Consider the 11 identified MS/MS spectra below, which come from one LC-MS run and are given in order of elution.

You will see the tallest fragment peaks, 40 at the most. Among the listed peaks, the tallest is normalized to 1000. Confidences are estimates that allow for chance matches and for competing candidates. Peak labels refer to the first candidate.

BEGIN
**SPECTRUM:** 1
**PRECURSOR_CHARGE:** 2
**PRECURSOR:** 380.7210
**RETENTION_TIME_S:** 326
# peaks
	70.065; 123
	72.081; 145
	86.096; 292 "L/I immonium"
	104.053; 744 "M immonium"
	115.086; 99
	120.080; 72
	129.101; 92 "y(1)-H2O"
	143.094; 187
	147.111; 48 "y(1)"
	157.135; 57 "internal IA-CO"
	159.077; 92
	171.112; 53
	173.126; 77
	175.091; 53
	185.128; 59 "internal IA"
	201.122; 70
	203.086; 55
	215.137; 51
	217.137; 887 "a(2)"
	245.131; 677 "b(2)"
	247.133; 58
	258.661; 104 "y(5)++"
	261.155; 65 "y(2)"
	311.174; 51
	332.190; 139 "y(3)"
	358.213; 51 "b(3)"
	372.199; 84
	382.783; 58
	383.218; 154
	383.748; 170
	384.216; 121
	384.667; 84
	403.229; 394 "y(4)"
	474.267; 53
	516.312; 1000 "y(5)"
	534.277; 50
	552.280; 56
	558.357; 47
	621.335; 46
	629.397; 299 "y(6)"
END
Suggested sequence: MLIAANK
Est. probability: 99%
Backbone bonds with an ion: 6 of 6; Order taken from the database: none

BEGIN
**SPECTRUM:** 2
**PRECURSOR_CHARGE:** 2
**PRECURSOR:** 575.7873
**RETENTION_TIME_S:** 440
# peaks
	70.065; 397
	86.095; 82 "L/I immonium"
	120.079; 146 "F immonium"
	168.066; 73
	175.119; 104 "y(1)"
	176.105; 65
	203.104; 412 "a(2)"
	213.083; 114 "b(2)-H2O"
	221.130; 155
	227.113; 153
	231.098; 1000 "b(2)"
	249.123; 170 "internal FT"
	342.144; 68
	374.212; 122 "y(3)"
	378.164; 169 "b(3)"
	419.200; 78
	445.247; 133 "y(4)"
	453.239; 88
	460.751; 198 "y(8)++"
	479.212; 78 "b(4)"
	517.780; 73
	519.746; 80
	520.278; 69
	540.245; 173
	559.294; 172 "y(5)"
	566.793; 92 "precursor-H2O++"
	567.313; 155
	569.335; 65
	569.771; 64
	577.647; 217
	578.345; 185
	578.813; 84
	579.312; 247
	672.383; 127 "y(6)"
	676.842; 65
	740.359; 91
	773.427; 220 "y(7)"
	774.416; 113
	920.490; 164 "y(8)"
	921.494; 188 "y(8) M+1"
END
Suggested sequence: TEFTLNAQAR
Est. probability: 90%
Backbone bonds with an ion: 7 of 9; Order taken from the database: T1-E2, Q8-A9

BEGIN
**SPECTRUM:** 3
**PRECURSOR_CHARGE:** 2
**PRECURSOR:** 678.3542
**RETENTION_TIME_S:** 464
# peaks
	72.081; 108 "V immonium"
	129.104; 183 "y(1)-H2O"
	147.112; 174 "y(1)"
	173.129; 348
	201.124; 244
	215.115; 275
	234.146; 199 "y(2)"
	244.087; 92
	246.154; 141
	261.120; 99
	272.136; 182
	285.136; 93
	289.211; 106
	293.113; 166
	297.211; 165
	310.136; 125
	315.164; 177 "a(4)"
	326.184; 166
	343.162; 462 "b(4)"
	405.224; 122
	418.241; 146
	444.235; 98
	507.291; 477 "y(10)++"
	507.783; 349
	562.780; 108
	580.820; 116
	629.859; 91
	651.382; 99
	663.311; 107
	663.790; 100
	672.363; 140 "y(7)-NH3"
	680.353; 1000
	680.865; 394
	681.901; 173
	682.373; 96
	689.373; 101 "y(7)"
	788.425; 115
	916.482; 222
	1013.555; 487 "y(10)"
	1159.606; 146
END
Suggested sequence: VDGAPQVVAEGVSK
Est. probability: 90%
Backbone bonds with an ion: 4 of 13; Order taken from the database: V1-A4, P5-V7, V8-V12

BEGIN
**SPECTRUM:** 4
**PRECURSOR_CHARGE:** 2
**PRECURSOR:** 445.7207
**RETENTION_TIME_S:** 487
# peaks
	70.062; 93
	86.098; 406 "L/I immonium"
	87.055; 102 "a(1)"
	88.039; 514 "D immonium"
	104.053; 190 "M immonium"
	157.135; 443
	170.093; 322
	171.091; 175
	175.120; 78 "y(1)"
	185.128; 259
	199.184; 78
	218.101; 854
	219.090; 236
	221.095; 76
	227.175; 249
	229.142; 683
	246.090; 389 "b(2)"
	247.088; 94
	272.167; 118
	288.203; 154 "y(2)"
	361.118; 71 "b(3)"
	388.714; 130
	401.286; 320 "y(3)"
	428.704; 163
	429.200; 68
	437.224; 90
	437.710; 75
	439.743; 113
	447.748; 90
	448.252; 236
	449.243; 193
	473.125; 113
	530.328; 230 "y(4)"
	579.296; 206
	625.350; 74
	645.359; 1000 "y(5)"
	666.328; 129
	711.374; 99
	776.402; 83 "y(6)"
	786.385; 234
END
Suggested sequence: NMDELLR
Est. probability: 99%
Backbone bonds with an ion: 6 of 6; Order taken from the database: none

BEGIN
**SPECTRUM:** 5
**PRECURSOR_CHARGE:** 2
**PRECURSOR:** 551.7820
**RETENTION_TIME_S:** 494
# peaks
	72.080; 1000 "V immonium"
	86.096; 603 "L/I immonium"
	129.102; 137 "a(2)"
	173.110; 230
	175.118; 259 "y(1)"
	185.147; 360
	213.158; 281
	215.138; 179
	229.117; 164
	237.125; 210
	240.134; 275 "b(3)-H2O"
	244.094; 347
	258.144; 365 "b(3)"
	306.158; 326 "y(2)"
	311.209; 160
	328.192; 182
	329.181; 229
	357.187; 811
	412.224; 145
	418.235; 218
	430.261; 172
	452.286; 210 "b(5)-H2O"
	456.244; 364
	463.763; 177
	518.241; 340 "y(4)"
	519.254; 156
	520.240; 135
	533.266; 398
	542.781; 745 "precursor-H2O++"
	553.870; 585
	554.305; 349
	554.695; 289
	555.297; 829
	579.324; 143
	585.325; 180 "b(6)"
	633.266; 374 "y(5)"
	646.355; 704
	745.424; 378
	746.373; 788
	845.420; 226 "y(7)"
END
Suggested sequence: VGTVIDPDMR
Est. probability: 90%
Backbone bonds with an ion: 5 of 9; Order taken from the database: V1-T3, V4-I5, P7-D8

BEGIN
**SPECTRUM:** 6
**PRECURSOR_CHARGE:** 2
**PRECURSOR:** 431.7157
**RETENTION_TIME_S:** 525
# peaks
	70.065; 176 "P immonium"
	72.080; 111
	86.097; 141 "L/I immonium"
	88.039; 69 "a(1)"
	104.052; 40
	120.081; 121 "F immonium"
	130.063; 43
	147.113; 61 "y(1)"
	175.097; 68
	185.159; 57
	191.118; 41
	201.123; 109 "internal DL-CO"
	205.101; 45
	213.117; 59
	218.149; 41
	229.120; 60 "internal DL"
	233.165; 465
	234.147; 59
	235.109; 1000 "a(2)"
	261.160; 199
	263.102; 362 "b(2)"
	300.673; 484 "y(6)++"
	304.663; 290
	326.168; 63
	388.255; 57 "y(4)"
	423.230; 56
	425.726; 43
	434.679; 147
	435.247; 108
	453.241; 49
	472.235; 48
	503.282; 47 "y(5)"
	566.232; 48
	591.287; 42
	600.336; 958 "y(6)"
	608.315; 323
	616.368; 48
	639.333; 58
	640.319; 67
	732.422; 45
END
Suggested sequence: DFPDLAGK
Est. probability: 95%
Backbone bonds with an ion: 4 of 7; Order taken from the database: D1-F2, L5-G7

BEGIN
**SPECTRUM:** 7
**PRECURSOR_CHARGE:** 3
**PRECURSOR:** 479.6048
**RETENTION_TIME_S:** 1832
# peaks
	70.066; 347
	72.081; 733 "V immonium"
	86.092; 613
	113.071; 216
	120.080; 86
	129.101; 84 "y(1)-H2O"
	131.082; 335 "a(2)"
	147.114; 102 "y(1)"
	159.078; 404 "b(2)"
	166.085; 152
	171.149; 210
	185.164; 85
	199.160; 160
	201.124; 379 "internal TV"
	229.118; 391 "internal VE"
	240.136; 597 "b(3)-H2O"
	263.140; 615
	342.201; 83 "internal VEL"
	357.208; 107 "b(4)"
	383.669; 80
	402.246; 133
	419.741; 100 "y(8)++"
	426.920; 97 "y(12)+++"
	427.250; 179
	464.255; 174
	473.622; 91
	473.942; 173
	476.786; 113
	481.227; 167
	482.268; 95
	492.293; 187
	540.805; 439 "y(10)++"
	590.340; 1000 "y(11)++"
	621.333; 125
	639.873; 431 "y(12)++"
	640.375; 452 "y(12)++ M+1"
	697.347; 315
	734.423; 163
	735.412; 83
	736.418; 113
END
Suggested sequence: GTVVELDHLAAAIK
Est. probability: 90%
Backbone bonds with an ion: 5 of 13; Order taken from the database: G1-T2, E5-L6, D7-I13

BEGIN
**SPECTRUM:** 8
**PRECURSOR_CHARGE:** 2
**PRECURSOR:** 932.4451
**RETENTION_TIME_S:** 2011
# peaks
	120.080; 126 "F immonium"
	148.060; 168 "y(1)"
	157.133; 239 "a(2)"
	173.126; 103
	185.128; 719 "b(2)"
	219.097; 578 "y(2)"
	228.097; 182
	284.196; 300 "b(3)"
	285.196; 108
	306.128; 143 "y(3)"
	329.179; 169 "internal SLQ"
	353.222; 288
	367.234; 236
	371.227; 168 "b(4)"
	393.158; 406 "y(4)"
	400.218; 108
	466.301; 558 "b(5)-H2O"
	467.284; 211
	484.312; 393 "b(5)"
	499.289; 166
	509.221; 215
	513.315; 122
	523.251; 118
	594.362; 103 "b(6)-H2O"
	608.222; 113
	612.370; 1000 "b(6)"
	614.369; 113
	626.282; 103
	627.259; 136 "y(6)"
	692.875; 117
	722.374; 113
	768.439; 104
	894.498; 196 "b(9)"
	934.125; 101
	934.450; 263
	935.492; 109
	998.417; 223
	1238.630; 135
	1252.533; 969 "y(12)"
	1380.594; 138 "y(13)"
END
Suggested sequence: AIVSLQPGQDLDFSSSAE
Est. probability: 98%
Backbone bonds with an ion: 11 of 17; Order taken from the database: A1-I2, P7-Q9, D10-D12, F13-S14

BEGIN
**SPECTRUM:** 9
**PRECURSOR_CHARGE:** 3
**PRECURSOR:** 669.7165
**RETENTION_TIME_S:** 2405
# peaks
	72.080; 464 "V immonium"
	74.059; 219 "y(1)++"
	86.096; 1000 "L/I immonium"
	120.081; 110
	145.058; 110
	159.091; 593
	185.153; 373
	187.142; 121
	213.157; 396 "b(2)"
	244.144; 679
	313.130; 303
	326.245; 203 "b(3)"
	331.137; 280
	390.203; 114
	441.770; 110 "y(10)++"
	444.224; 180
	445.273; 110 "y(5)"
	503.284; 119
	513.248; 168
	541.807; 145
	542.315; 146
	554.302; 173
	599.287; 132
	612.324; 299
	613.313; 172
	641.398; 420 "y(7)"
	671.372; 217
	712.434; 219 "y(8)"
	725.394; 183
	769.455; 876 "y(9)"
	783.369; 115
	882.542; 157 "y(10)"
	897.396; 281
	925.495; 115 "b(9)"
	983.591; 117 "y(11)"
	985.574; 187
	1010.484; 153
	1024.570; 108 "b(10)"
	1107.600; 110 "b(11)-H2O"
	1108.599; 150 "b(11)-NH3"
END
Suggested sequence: VLLVANGEEVTIGAPVVAGAK
Est. probability: 99%
Backbone bonds with an ion: 10 of 20; Order taken from the database: V1-L2, V4-E9, P15-V16, V17-A20

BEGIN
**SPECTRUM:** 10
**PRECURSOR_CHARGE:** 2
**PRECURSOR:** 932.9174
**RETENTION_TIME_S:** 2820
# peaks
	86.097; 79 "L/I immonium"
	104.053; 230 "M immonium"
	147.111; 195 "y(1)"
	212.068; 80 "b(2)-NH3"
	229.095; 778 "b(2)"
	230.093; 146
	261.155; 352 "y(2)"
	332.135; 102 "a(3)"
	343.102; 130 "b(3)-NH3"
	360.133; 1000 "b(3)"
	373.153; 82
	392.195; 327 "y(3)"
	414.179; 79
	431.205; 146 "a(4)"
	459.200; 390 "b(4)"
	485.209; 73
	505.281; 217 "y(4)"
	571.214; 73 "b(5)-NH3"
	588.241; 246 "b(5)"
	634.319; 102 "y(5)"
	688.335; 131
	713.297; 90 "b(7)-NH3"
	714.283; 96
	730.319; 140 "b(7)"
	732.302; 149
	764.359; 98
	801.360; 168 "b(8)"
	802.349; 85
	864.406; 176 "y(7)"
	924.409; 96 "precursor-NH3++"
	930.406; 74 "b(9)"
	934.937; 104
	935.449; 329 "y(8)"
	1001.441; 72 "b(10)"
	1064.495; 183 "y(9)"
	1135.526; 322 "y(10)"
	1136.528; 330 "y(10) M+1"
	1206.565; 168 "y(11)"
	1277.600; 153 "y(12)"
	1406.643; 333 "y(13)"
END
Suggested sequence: NNMVEAAAEATEELMNK
Est. probability: 99%
Backbone bonds with an ion: 14 of 16; Order taken from the database: T11-E12

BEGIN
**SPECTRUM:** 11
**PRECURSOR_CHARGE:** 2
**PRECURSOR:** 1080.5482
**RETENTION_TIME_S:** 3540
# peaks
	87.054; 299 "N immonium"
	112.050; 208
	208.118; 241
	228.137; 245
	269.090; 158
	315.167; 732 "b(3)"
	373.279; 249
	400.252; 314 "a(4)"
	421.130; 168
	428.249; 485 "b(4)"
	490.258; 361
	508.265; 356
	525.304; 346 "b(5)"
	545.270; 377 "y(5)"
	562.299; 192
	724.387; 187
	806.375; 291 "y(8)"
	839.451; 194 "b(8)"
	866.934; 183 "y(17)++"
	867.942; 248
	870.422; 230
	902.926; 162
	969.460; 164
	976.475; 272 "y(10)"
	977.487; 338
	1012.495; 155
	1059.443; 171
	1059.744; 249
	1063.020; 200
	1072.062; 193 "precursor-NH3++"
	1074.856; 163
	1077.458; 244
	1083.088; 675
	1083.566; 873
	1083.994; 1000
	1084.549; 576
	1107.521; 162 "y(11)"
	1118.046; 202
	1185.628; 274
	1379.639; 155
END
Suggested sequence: SLNLPVTNTLMGLGGFPGTDR
Est. probability: 90%
Backbone bonds with an ion: 8 of 20; Order taken from the database: S1-N3, V6-N8, T9-L10, G12-L13, G14-F16, P17-R21

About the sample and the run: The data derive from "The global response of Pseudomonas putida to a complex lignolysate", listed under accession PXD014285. The sample was prepared from Pseudomonas putida KT2440. Pseudomonas putida KT2440 was grown on a lignin-derived liquor from sorghum biomass (BCD liquor) and on a model aromatic compound to compare global protein responses. Proteomics of cell pellets was compared across culture conditions and growth times. Recorded for this sample: strain: KT2440; material: cell pellet; time: 10 hours. Proteolysis: trypsin. Source instrument: 6550 iFunnel Q-TOF LC/MS.